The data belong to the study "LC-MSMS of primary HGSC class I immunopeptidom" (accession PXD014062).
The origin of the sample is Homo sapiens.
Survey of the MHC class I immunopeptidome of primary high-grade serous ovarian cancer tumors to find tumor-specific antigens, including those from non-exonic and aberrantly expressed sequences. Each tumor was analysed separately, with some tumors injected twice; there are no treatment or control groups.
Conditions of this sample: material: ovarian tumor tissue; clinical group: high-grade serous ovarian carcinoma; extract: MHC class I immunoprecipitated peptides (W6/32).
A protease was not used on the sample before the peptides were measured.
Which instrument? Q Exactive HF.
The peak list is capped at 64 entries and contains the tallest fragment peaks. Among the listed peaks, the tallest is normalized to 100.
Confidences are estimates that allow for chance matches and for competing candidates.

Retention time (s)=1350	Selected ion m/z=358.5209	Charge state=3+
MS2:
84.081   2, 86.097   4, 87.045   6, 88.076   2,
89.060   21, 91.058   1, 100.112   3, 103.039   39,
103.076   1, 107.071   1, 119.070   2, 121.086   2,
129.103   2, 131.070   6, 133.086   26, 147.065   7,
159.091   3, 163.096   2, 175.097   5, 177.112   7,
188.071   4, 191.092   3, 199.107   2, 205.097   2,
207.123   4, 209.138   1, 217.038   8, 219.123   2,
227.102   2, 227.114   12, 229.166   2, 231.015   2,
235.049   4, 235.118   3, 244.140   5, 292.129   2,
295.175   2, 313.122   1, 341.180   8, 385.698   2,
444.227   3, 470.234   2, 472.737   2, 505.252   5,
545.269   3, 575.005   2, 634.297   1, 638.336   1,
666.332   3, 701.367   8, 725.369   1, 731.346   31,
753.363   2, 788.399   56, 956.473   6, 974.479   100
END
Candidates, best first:
1. VSRPEGRSW 99%
PTMs: none | Mass error: -0.5 ppm | Backbone bonds with an ion: 7 of 8 | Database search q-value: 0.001 | From protein: PDZ and LIM domain protein 4 (PDLIM4, P50479) | Organism: Homo sapiens | Neutral mass: 1072.541 Da
Peak assignments: 159.091 is imm(W) | 205.097 is y1 | 292.129 is y2 | 444.227 is y7(2+) | 470.234 is internal SRPE | 505.252 is y4 | 634.297 is y5 | 731.346 is y6 | 956.473 is y8-H2O | 974.479 is y8